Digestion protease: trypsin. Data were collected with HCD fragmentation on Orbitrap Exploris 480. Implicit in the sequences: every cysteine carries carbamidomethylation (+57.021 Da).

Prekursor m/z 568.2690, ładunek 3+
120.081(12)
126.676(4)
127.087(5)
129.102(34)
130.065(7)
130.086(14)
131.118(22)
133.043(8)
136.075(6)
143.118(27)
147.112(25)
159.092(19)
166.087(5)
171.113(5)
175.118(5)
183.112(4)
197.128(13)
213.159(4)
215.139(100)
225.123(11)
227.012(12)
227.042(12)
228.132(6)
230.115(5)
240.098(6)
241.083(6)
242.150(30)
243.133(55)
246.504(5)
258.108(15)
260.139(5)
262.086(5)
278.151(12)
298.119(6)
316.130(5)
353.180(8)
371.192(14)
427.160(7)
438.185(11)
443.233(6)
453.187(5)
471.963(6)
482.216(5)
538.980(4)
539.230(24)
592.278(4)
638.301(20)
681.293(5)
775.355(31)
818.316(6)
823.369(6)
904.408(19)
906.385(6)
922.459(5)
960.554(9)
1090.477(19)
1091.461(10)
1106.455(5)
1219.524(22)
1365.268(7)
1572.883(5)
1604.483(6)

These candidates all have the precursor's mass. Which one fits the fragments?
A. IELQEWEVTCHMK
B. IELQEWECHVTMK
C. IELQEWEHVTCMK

Option C: IELQEWEHVTCMK. Matched b and y fragment ions: 7 for A, 7 for B and 10 for C.

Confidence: very strong
Annotated peaks: 215.139: a2, 243.133: b2, 129.102: y1-H2O, 775.355: y6, 242.150: int. LQ, 147.112: y1, 539.230: y4, 1219.524: y9, 638.301: y5, 904.408: y7, 1090.477: y8, 159.092: W immonium, 258.108: int. QE, 130.086: y1-NH3, 371.192: int. ELQ, 278.151: y2, 438.185: y3, 225.123: b2-H2O, 133.043: C(cam) immonium, 353.180: int. ELQ-H2O, 240.098: int. QE-H2O, 298.119: int. EW-H2O, 262.086: int. TC, 453.187: int. WEH, 316.130: int. EW, 230.115: int. QE-CO